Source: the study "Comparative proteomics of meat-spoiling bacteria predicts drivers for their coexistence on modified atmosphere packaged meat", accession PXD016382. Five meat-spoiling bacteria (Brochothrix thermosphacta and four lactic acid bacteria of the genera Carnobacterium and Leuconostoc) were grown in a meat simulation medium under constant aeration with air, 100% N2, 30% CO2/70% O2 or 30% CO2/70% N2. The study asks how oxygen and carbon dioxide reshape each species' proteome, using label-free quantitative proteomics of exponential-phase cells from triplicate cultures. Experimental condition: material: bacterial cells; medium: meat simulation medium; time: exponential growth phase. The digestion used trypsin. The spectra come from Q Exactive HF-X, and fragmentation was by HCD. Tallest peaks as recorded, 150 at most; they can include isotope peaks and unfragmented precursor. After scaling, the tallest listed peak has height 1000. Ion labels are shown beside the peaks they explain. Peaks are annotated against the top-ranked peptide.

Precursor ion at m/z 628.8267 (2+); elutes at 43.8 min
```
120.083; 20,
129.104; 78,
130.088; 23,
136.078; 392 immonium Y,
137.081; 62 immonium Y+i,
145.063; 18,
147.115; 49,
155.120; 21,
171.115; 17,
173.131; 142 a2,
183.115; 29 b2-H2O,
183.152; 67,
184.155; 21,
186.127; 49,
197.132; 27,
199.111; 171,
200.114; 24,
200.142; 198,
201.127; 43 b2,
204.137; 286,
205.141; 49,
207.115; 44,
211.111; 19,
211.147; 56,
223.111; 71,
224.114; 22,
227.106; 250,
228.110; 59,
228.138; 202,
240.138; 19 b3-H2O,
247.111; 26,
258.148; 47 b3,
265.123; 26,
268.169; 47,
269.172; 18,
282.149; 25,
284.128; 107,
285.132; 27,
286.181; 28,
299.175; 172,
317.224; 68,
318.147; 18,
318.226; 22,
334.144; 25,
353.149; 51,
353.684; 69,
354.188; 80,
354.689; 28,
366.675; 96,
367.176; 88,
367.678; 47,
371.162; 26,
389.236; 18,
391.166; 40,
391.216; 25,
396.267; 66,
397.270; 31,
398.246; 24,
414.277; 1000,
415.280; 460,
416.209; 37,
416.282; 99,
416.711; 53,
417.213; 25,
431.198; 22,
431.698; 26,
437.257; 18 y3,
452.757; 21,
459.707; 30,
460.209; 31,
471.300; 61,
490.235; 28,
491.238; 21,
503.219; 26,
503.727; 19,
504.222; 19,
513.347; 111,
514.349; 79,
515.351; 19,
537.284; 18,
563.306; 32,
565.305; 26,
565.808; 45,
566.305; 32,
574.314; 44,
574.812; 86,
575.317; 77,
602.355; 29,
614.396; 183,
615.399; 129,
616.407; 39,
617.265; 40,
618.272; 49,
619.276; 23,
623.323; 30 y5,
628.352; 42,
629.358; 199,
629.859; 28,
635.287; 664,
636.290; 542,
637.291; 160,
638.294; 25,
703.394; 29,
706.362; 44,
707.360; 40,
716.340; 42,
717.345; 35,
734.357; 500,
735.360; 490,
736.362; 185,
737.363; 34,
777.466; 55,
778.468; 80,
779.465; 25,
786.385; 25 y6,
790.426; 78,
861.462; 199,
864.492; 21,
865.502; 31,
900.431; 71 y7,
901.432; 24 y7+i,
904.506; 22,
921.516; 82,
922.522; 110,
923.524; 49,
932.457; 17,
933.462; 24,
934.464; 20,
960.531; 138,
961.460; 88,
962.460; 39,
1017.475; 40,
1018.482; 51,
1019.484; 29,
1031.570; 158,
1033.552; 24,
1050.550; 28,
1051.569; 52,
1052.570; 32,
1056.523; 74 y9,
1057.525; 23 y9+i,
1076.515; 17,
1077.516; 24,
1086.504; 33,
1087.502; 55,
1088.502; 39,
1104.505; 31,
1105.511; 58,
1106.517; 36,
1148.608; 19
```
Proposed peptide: SIGVNYADVYR
Est. probability: 0.90
Mods: none | Calculated monoisotopic mass: 1255.6197 Da | Explained intensity: 8% | Cleavages seen: 6 of 10 | Organism: Brochothrix thermosphacta | Neutral mass: 1255.639 Da
Probable second peptide in the scan: SFREDVPEGSYTVPLGK (3+), giving 147.115 -> y1; 204.137 -> y2; 317.224 -> y3; 391.216 -> b3; 414.277 -> y4; 513.347 -> y5; 614.396 -> y6; 635.287 -> b5; 734.357 -> b6; 777.466 -> y7; 864.492 -> y8; 921.516 -> y9; 1017.475 -> b9; 1104.505 -> b10